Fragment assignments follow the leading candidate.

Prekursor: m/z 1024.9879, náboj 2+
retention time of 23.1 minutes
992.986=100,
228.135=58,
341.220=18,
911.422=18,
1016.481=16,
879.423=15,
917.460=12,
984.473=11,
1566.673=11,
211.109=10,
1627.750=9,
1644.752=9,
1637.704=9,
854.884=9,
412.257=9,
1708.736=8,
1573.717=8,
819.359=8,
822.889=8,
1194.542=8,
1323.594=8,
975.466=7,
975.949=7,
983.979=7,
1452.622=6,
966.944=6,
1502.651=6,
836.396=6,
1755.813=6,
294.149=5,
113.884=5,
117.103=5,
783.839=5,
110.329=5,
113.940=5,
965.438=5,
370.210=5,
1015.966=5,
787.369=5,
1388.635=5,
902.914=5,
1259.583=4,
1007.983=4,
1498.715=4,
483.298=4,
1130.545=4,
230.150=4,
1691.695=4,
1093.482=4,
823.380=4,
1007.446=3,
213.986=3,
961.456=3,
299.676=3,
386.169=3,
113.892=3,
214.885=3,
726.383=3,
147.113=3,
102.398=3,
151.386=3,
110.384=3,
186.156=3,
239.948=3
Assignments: 147.113 = y1; 211.109 = b2-NH3; 228.135 = b2; 230.150 = y2-CH4SO; 294.149 = y2; 341.220 = b3; 370.210 = internal IAAN; 386.169 = internal AANE; 412.257 = b4; 483.298 = b5; 726.383 = b7; 783.839 = y12 2+; 819.359 = y13 2+; 836.396 = y6; 854.884 = y14 2+; 879.423 = y15-CH4SO 2+; 902.914 = y15-NH3 2+; 911.422 = y15 2+; 965.438 = y7; 966.944 = y16-NH3 2+; 975.466 = y16 2+; 992.986 = precursor-CH4SO 2+; 1015.966 = precursor-H2O 2+; 1016.481 = precursor-NH3 2+; 1093.482 = y8; 1130.545 = y9-CH4SO; 1194.542 = y9; 1259.583 = y10-CH4SO; 1323.594 = y10; 1388.635 = y11-CH4SO; 1452.622 = y11; 1498.715 = b13; 1566.673 = y12; 1573.717 = y13-CH4SO; 1627.750 = b14; 1637.704 = y13; 1644.752 = y14-CH4SO; 1691.695 = y14-NH3; 1708.736 = y14; 1755.813 = b15
Candidates: {"VQIAANEETQEREEQM(ox)K": "confident"}
Modified residues: oxidation on M16
Elemental formula: C82H137N25O34S
Intensity explained: 79%
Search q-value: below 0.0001

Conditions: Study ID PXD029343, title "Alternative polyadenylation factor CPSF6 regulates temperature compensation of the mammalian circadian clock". The sample was obtained from Homo sapiens. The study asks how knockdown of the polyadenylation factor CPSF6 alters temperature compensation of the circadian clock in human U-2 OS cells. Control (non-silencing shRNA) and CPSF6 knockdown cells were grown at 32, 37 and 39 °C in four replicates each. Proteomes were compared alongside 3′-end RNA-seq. Conditions of this sample: strain: U-2 OS; material: cells. The proteins had been digested by trypsin. Instrument used: Q Exactive HF. Fragmentation used: HCD.